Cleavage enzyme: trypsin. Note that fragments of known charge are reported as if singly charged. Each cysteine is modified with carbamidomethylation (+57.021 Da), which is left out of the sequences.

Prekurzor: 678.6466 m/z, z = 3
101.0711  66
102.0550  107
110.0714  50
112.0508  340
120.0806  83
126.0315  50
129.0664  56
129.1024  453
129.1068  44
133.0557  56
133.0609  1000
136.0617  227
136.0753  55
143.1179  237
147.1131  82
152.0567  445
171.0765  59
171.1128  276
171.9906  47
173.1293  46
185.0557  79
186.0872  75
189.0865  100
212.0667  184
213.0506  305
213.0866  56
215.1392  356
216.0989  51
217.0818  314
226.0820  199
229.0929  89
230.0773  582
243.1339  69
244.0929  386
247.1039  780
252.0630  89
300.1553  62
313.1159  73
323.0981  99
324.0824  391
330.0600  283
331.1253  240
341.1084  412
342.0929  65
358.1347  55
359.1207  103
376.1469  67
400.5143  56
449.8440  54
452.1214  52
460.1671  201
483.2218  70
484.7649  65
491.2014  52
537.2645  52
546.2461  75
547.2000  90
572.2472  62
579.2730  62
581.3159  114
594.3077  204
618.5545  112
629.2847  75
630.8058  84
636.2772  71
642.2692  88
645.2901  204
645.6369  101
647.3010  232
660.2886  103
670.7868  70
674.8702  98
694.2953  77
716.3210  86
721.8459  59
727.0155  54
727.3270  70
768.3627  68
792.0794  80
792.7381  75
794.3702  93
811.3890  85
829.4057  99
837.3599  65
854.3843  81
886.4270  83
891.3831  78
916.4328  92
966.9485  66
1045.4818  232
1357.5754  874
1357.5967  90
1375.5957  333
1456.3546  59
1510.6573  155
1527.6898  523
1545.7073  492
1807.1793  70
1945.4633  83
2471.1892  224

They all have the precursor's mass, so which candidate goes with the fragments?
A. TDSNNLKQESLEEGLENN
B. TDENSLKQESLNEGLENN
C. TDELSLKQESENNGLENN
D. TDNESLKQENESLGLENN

D
Matches (b and y ions) = 8 for A, 12 for B, 10 for C and 14 for D.

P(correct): 0.99
Peak assignments: y1 = 133.0609; y2 = 247.1039; y2-NH3 = 230.0773; b14-H2O = 1527.6898; b14 = 1545.7073; b12 = 1375.5957; b2 = 217.0818; b3 = 331.1253; b9 = 1045.4818; b4 = 460.1671; immonium E = 102.0550; b6 = 660.2886; y3-NH3 = 359.1207; a2 = 189.0865; b8 = 916.4328; b5 = 547.2000; b12-H2O = 1357.5967; y2-H2O = 229.0929; b6-H2O = 642.2692; y5 = 546.2461; b3-H2O = 313.1159; b11-NH3^2+ = 636.2772; y3 = 376.1469; immonium Q = 101.0711; y17^2+ = 966.9485; internal-GLE = 300.1553; y3-H2O = 358.1347